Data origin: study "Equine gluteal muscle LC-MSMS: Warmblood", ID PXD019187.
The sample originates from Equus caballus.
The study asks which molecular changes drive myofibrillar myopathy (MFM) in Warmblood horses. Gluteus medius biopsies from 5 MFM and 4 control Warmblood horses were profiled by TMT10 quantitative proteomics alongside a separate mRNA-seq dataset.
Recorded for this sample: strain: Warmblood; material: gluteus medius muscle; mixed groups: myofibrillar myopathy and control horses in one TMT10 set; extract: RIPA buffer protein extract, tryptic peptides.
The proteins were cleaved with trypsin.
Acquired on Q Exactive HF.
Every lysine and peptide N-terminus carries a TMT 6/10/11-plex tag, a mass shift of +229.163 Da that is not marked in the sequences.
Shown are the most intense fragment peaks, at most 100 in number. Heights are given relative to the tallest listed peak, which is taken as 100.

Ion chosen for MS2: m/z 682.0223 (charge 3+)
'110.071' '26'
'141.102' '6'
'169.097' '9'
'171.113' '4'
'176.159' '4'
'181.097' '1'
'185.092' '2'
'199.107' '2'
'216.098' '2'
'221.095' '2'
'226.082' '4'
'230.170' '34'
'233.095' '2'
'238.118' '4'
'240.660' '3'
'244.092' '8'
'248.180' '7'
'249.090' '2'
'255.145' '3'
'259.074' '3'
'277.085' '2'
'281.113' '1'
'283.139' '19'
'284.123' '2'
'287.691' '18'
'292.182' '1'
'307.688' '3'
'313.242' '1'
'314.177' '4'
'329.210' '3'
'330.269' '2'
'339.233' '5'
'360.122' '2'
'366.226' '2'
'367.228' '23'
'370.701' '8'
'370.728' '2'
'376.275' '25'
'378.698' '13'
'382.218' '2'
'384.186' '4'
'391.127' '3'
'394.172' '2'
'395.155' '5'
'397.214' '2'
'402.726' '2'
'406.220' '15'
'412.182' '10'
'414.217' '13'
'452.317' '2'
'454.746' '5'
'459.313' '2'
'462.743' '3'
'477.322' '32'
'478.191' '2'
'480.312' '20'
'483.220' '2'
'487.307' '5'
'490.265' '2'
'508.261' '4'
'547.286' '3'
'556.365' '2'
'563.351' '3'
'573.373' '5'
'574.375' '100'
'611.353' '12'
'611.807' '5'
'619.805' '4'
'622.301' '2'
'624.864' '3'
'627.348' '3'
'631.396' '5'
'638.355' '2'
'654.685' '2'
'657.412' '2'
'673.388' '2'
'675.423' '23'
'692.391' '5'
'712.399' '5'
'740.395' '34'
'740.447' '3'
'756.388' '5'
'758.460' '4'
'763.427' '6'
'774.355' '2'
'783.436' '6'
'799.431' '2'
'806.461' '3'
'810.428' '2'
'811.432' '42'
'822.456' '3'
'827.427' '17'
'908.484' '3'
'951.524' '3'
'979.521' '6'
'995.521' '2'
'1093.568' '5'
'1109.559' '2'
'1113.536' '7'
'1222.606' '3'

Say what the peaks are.
- y_1 +K, 376.28
- y_2 +T, 477.32
- y_3 +P, 574.38
- y_3²⁺, 287.69
- y_4 +T, 675.42
- y_5 +M[Oxidation], 822.46
- b_1 +H, 367.23
- b_2 +L, 480.31
- b_2²⁺, 240.66
- b_3 +M, 611.35
- b_4 +E, 740.40
- b_4²⁺, 370.70
- b_5 +A, 811.43
- b_5²⁺, 406.22
- b_6 +P, 908.48
- b_6²⁺, 454.75
- b_7 +A, 979.52
- b_7²⁺, 490.27
- b_8 +N, 1093.57
- b_8²⁺, 547.29
- b_9 +E, 1222.61
- b_9²⁺, 611.81
- y_2-H2O, 459.31
- y_3-H2O, 556.37
- y_4-H2O, 657.41
- y_4-H2O²⁺, 329.21
- y_5-CH4SO, 758.46
- y_5-H2O²⁺, 402.73
- b_5-H2O²⁺, 397.21
- a_1, 339.23
- a_2, 452.32
- a_4, 712.40
- a_5, 783.44
- a_7, 951.52
- int(AP-CO), 141.10
- int(AP), 169.10
- int(TP-CO), 171.11
- int(TP-H2O), 181.10
- int(TP), 199.11
- int(NE-CO), 216.10
- int(M[Oxidation]T-CO), 221.10
- int(NE-H2O), 226.08
- int(NE), 244.09
- int(M[Oxidation]T), 249.09
- int(EM[Oxidation]-H2O), 259.07
- int(EM[Oxidation]), 277.09
- int(PAN), 283.14
- int(NEM[Oxidation]), 391.13
- int(PANE), 412.18
- imm(H), 110.07
- intact tag, 230.17

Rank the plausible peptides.
HLMEAPANEM[Oxidation]TPTK (secure)

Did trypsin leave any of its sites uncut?
Missed cleavages: none.

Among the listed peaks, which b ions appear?
b1, b2, b3, b4, b5, b6, b7, b8 and b9.

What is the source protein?
Cytosol aminopeptidase (LAP3, A0A3Q2HRL1), residues 227 to 240; the same sequence is also encoded elsewhere (other genes: 1).

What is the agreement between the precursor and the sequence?
The calculated m/z equals 682.0251; accordingly, the error equals -4.1 ppm.